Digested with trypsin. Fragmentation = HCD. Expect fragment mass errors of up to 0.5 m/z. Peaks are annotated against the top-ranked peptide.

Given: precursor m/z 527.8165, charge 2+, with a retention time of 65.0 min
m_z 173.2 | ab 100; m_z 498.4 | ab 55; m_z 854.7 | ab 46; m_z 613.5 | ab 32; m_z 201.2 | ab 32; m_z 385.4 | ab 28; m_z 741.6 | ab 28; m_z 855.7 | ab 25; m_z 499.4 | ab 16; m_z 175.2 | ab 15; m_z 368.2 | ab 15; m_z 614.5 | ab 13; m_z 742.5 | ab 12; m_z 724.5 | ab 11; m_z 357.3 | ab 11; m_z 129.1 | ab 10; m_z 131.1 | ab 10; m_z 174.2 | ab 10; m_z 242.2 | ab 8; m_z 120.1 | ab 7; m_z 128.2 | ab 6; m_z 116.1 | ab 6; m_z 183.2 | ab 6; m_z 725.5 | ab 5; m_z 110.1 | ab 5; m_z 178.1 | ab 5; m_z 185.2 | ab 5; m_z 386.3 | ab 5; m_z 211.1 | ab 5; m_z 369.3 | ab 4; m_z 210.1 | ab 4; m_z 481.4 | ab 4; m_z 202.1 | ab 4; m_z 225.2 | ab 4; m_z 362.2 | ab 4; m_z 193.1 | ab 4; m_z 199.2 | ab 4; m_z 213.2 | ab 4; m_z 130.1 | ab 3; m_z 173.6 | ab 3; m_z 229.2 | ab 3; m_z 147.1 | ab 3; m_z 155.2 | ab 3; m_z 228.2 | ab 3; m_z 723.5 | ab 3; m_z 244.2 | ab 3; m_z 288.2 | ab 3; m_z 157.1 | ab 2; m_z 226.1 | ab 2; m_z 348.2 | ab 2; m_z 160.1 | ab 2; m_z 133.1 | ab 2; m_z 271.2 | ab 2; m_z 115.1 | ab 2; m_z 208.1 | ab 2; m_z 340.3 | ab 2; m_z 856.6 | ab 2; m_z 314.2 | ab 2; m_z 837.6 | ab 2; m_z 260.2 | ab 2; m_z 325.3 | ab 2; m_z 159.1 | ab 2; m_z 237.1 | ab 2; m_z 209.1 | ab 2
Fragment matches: 175.2 = y1, 288.2 = y2, 385.4 = y3, 498.4 = y4, 613.5 = y5, 741.6 = y6, 854.7 = y7, 201.2 = b2, 314.2 = b3, 368.2 = y3-NH3, 481.4 = y4-NH3, 723.5 = y6-H2O, 724.5 = y6-NH3, 183.2 = b2-H2O, 173.2 = a2, 369.3 = y3-NH3 M+1, 386.3 = y3 M+1, 499.4 = y4 M+1, 614.5 = y5 M+1, 725.5 = y6-NH3 M+1, 742.5 = y6 M+1, 855.7 = y7 M+1
Candidate peptides:
1) TVLQDIPIR: secure
Modified residues: none; Molecular formula: C47H83N13O14; Monoisotopic mass: 1053.6182 Da